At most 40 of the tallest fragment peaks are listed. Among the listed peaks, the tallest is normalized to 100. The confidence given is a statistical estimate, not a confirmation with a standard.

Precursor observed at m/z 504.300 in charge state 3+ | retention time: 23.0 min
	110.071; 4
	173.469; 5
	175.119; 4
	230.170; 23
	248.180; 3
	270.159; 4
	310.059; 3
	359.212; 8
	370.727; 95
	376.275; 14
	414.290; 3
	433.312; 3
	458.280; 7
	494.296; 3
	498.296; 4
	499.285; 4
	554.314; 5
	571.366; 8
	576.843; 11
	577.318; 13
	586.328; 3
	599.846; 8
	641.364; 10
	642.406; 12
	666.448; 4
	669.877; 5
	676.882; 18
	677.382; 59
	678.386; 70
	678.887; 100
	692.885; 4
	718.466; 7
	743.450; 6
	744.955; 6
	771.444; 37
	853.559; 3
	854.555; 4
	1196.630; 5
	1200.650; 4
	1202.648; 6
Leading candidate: [+229.1629]-EVLAEVGSVK[+229.1629], carrying a sodium ion in place of a proton (+21.982 Da) at an undetermined site (40%)
Observed mass: 1509.878 Da
Ion assignments: 376.28 is y1 +K[+229.1629] | 718.47 is y5 | 576.84 is y9(2+) | 359.21 is b1 +[+229.1629]-E | 458.28 is b2 +V | 571.37 is b3 +L | 642.41 is b4 +A | 498.30 is precursor-H2O(3+) | 230.17 is whole tag

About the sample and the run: This one is from Thermochaetoides thermophila. The sample: strain: CGMCC 3.17990; material: mycelium; medium: CCM medium; time: 3 days growth; temperature: 30, 50 and 55 °C mixed in one TMT set; fraction: 18. Proteolysis: trypsin. The peptide ions were fragmented by HCD; the mass spectrometer was Q Exactive Plus.